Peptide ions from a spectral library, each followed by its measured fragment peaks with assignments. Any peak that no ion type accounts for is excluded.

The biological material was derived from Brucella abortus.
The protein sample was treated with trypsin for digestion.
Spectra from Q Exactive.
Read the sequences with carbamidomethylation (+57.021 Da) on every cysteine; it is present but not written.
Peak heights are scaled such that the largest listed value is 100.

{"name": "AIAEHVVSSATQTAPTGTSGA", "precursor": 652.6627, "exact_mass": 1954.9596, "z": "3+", "ions": [[1366.6809, 24, "b(14)"], [1348.6874, 34, "b(14)-H2O"], [1295.6521, 8, "b(13)"], [1277.6344, 18, "b(13)-H2O"], [1194.6061, 8, "b(12)"], [1176.6117, 7, "b(12)-H2O"], [1066.5568, 27, "b(11)"], [1048.5420, 38, "b(11)-H2O"], [965.5073, 41, "b(10)"], [947.4938, 62, "b(10)-H2O"], [894.4687, 26, "b(9)"], [876.4610, 34, "b(9)-H2O"], [807.4344, 35, "b(8)"], [789.4309, 16, "b(8)-H2O"], [720.4058, 94, "b(7)"], [675.3458, 16, "b(14)-NH3²⁺"], [674.8514, 7, "b(14)-H2O²⁺"], [661.3223, 8, "y(8)"], [648.3343, 7, "b(13)²⁺"], [639.3315, 32, "b(13)-H2O²⁺"], [621.3354, 87, "b(6)"], [593.3427, 6, "a(6)"], [590.2806, 85, "y(7)"], [588.8044, 9, "b(12)-H2O²⁺"], [572.2690, 21, "y(7)-H2O"], [533.7845, 17, "b(11)²⁺"], [524.7742, 10, "b(11)-H2O²⁺"], [522.2671, 33, "b(5)"], [494.2752, 6, "a(5)"], [474.2496, 8, "b(10)-H2O²⁺"], [444.2091, 7, "internal-PTGTS"], [437.2165, 17, "internal-AEHV"], [374.1661, 7, "y(5)-H2O"], [357.1793, 30, "internal-PTGT"], [301.1514, 7, "internal-ATQ"], [270.1451, 6, "internal-TAP"], [234.1087, 53, "y(3)"], [230.1143, 33, "internal-TQ"], [216.0984, 8, "y(3)-H2O"], [212.1032, 31, "internal-TQ-H2O"], [199.1084, 28, "internal-PT"], [189.0876, 8, "internal-TS"], [185.1292, 33, "b(2)"], [181.0972, 8, "internal-PT-H2O"], [159.0766, 6, "internal-SA"], [157.1340, 53, "a(2)"], [147.0768, 100, "y(2)"], [145.0611, 64, "internal-SG"]]}
ID confidence: high

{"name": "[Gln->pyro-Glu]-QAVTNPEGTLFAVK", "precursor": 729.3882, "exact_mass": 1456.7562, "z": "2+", "ions": [[1075.5852, 8, "y(10)"], [961.5370, 100, "y(9)"], [943.5135, 6, "y(9)-H2O"], [864.4747, 6, "y(8)"], [846.4678, 2, "y(8)-H2O"], [735.4373, 19, "y(7)"], [678.4214, 2, "y(6)"], [645.3217, 6, "internal-PEGTLF"], [577.3704, 5, "y(5)"], [498.2535, 2, "internal-PEGTL"], [497.2361, 2, "b(5)"], [481.2730, 20, "y(9)²⁺"], [479.2244, 6, "b(5)-H2O"], [472.2639, 3, "y(9)-H2O²⁺"], [464.2900, 11, "y(4)"], [385.1724, 2, "internal-PEGT"], [383.1949, 13, "b(4)"], [365.1797, 32, "b(4)-H2O"], [317.2183, 7, "y(3)"], [315.1673, 2, "internal-VTN"], [297.1565, 3, "internal-VTN-H2O"], [284.1250, 2, "internal-PEG"], [282.1454, 17, "b(3)"], [254.1495, 23, "a(3)"], [246.1819, 5, "y(2)"], [227.1033, 7, "internal-PE"], [219.1129, 1, "internal-FA"], [216.0982, 18, "internal-TN"], [201.1240, 11, "internal-VT"], [199.1076, 2, "internal-PE-CO"], [198.0879, 5, "internal-TN-H2O"], [188.1029, 2, "internal-TN-CO"], [147.1130, 9, "y(1)"], [130.0869, 6, "y(1)-NH3"], [129.1029, 5, "y(1)-H2O"]]}
ID confidence: high

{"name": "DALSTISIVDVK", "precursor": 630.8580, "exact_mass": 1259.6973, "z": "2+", "ions": [[1074.6477, 15, "y(10)"], [961.5584, 100, "y(9)"], [943.5503, 4, "y(9)-H2O"], [874.5273, 48, "y(8)"], [773.4789, 42, "y(7)"], [660.3937, 67, "y(6)"], [573.3638, 17, "y(5)"], [470.2256, 4, "b(5)-H2O"], [460.2801, 25, "y(4)"], [428.7612, 4, "y(8)-H2O²⁺"], [389.2029, 4, "internal-STIS"], [387.1906, 12, "b(4)"], [369.1780, 12, "b(4)-H2O"], [361.2092, 35, "y(3)"], [328.1869, 4, "internal-IVD"], [314.2082, 2, "internal-ISI"], [302.1722, 8, "internal-LST"], [300.1587, 41, "b(3)"], [296.1974, 9, "internal-ISI-H2O"], [284.1602, 15, "internal-LST-H2O"], [282.1471, 3, "b(3)-H2O"], [272.1618, 12, "a(3)"], [246.1817, 44, "y(2)"], [201.1239, 26, "internal-LS"], [189.0883, 2, "internal-ST"], [185.1302, 3, "internal-AL"], [173.1287, 14, "internal-LS-CO"], [171.0767, 3, "internal-ST-H2O"], [157.1339, 3, "internal-AL-CO"], [147.1132, 17, "y(1)"], [130.0869, 7, "y(1)-NH3"], [129.1028, 10, "y(1)-H2O"]]}
ID confidence: high